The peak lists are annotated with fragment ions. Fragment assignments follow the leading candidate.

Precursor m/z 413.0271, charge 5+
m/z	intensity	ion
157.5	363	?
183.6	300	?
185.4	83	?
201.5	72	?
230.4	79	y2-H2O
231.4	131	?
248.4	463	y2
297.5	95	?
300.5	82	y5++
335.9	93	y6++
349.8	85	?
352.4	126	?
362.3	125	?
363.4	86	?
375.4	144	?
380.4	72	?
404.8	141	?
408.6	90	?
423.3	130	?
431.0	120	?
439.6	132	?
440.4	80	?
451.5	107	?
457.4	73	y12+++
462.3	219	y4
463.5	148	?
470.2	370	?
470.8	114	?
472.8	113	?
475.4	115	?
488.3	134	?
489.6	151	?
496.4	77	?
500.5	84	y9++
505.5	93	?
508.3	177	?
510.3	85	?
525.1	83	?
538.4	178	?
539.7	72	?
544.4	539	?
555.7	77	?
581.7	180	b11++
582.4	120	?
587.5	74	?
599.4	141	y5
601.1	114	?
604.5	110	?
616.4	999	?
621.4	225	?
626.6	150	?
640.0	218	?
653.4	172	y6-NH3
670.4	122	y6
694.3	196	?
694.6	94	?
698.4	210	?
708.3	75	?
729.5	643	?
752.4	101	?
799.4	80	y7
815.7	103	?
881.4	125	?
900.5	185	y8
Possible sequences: {"ALGGKHQIKEVTEAHVDTK": 0.99}
Modifications: none | Formula: C89H149N27O29 | Explained intensity: 19% | Cleavages seen: 8 of 18 | Protein: Glutamine amidotransferase-like class 1 domain-containing protein 3, mitochondrial (GATD3, A0ABM5FY16) | Protein's organism: Pogona vitticeps | Observed mass: 2060.099 Da | Order taken from the database: A1-Q7, I8-E10, V16-D17, T18-K19

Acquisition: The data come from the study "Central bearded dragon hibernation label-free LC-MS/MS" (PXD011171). Sample from Pogona vitticeps. The digesting enzyme was trypsin. The measurements were made on Orbitrap Fusion Lumos. Low-resolution MS/MS; allow 0.5 m/z on fragment masses.